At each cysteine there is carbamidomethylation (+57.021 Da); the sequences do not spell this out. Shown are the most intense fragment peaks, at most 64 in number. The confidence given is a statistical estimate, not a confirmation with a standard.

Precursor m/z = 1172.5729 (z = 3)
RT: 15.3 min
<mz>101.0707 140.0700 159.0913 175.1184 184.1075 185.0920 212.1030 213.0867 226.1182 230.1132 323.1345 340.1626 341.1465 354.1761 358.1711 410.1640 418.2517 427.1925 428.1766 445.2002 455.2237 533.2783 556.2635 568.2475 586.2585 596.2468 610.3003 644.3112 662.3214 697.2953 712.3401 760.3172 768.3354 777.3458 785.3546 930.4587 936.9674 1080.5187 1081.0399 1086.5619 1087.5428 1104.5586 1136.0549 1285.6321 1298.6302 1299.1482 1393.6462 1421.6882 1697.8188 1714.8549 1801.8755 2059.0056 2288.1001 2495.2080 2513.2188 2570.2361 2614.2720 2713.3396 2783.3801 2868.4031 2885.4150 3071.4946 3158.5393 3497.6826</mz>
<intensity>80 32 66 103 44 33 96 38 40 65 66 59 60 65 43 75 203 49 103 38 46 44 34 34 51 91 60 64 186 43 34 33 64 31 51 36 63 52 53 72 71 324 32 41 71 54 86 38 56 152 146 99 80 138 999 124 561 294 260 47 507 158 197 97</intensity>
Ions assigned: y1 (175.1184); y3 (418.2517); y4 (533.2783); y5 (662.3214); y6 (777.3458); y9 (1104.5586); y10²⁺ (610.3003); y15 (1714.8549); y17²⁺ (936.9674); y18 (2059.0056); y20 (2288.1001); y22 (2513.2188); y23 (2614.2720); y24 (2713.3396); y26 (2885.4150); y27 (3071.4946); y28 (3158.5393); b2 (230.1132); b3 (358.1711); b4 (445.2002); y5-H2O (644.3112); y6-NH3 (760.3172); y9-NH3 (1087.5428); y20-NH3²⁺ (1136.0549); y22-H2O (2495.2080); y23-H2O²⁺ (1298.6302); y26-NH3 (2868.4031); b2-H2O (212.1030); b2-NH3 (213.0867); b3-H2O (340.1626); b3-NH3 (341.1465); b4-H2O (427.1925); b4-NH3 (428.1766); b7-H2O (785.3546); a1 (101.0707); int SP (185.0920); int PQ (226.1182); int PQQ (354.1761); int TPQQ (455.2237); int PQQTWA (712.3401); Imm-W (159.0913)
Putative peptide: QTQSWTAVTPQQTWASPAEVVDLTLDEDSRR
Estimated probability: 0.99
Mods: none
Formula: C151H235N43O54
Calculated mass: 3514.6965 Da
Mass error: +0.1 ppm
Bonds covered: 18 of 30
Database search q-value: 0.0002
Observed mass: 3514.697 Da

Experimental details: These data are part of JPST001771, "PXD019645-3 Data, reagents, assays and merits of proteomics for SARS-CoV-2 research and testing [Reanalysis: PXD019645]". Sample conditions: material: cells. The proteins underwent trypsin digestion. The instrument in this experiment was Orbitrap Fusion Lumos.